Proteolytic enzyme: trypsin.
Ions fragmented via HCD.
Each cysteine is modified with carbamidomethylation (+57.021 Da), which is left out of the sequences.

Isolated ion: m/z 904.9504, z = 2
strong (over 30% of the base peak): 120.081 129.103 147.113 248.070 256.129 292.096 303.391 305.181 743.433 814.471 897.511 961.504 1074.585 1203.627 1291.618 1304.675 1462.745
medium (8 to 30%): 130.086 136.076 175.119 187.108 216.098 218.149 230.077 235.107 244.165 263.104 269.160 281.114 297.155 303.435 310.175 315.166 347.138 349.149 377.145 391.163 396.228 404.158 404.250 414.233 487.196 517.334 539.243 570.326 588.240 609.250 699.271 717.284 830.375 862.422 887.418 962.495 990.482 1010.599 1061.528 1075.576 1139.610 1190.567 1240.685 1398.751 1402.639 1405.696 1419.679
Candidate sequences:
  SCVGTTEIM[Oxidation]APELVSAK: good
PTMs: oxidation on M9; Precursor mass error: +9.2 ppm; Explained intensity: 48%; Cleavages seen: 14 of 16; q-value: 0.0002; Stretches of unproven order: S1-C2, P11-E12
Fragment ions:
248.070 b2
743.433 y7
961.504 y9
305.181 y3
814.471 y8
1074.585 y10
1462.745 y14
1304.675 y12
1203.627 y11
147.113 y1
129.103 y1-H2O
1398.751 y14-CH4SO
347.138 b3
1240.685 y12-CH4SO
487.196 b5-H2O
130.086 y1-NH3
404.250 y4
187.108 internal-VS
404.158 b4
588.240 b6-H2O
218.149 y2
830.375 b8-H2O
717.284 b7-H2O
517.334 y5
Likely interfering peptide: SGM[Oxidation]VQTEAQYEFIYK/2 at m/z 905.42, with b3 292.096, y2 310.175, b4 391.163, y4 570.326, y8 1061.528, y9 1190.567, y10 1291.618, y11 1419.679